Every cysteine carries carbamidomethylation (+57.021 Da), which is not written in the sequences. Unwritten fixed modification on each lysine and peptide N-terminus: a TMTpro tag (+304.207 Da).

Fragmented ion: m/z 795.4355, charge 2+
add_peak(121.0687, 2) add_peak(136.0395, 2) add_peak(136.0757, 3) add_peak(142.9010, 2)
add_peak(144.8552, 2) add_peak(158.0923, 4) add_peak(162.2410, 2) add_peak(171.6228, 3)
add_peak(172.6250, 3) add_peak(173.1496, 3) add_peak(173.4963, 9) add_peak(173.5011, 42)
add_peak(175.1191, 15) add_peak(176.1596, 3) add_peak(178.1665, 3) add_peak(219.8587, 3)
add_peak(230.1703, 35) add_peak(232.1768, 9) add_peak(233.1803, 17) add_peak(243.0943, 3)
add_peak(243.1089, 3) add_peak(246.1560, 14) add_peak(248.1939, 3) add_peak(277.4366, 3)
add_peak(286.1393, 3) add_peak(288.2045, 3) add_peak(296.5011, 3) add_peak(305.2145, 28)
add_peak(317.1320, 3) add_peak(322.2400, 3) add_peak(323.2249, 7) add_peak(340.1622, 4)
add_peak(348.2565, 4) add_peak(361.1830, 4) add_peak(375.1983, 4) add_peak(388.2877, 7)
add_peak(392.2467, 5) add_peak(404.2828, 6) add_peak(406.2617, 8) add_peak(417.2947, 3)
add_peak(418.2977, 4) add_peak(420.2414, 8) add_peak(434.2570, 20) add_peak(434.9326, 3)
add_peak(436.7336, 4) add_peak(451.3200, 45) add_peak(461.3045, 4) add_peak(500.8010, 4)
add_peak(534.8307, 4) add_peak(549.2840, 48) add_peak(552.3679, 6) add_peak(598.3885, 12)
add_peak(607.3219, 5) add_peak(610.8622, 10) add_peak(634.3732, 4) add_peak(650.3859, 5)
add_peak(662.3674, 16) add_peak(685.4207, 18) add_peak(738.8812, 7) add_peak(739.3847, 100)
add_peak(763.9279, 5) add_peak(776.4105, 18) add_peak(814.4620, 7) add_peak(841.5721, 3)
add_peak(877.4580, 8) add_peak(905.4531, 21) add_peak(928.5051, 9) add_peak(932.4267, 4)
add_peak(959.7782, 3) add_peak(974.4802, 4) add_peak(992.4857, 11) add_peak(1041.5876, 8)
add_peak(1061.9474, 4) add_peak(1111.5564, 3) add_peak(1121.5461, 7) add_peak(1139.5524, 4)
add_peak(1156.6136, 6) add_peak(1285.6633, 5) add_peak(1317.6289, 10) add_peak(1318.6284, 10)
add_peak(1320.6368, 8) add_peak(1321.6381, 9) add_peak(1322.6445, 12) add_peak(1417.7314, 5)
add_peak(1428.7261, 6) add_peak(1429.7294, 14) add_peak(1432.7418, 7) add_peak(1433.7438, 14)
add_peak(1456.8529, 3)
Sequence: EDLNTDFK [99%]
Modifications: only the fixed ones
Cleavages seen: 7 of 7
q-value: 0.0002
Protein match: Interleukin-1 receptor type 2 (Il1r2, P43303)
Residues the ladder does not order: none
Fragment ions: 305.2145 (tag ion), 406.2617 (a1), 434.2570 (b1), 451.3200 (y1), 549.2840 (b2), 598.3885 (y2), 634.3732 (a3), 662.3674 (b3), 776.4105 (b4), 814.4620 (y4), 877.4580 (b5), 928.5051 (y5), 974.4802 (b6-H2O), 992.4857 (b6), 1041.5876 (y6), 1111.5564 (a7), 1121.5461 (b7-H2O), 1139.5524 (b7), 1156.6136 (y7)

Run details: The material is from Rattus norvegicus. Enzyme: trypsin. Fragmentation by HCD; spectra measured on Orbitrap Fusion.